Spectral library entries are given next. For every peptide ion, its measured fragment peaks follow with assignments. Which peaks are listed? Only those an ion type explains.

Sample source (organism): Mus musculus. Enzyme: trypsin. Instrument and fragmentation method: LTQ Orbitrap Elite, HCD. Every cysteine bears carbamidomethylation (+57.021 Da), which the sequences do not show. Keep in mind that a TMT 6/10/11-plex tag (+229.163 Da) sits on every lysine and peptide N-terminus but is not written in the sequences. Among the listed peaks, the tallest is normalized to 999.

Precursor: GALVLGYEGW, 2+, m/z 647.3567
136.076   875 (imm. Y),
159.091   262 (imm. W),
205.097   375 (y1),
230.171   459 (whole tag),
244.108   84 (y2-18),
262.118   230 (y2),
287.190   61 (b1),
330.234   87 (a2),
358.228   376 (b2),
443.321   204 (a3),
471.312   916 (b3),
542.388   204 (a4),
570.382   999 (b4),
683.467   355 (b5),
740.487   633 (b6),
875.559   138 (a7),
903.544   92 (b7)
Probability correct: 0.99

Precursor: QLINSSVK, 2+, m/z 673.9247
230.170   999 (whole tag),
330.234   180 (a1),
358.229   547 (b1),
376.276   334 (y1),
443.316   85 (a2),
471.313   335 (b2),
475.349   51 (y2),
562.372   85 (y3),
584.402   167 (b3),
649.405   96 (y4),
665.415   56 (precursor-17^2),
698.441   103 (b4),
763.450   147 (y5),
785.476   144 (b5),
876.545   82 (y6),
989.616   81 (y7)
Probability correct: 0.99

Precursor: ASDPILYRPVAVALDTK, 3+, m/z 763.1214
136.076   154 (imm. Y),
169.133   82 (PV-28 internal),
183.149   73 (PI-28 internal),
197.128   62 (PV internal),
211.145   100 (PI internal),
230.170   617 (whole tag),
268.166   97 (PVA internal),
273.213   122 (a1),
301.207   146 (b1),
324.228   54 (PIL internal),
376.275   156 (y1),
388.239   127 (b2),
477.324   473 (y2),
503.267   999 (b3),
592.350   117 (y3),
600.318   89 (b4),
643.390   70 (PILYR internal),
685.406   75 (a5),
705.438   58 (y4),
713.404   238 (b5),
776.473   105 (y5),
826.486   168 (b6),
875.542   59 (y6),
893.044   210 (y14^2),
906.013   61 (b15^2),
906.514   122 (b15^2 13C),
946.577   66 (y7),
1142.696   128 (y9)
Probability correct: 0.99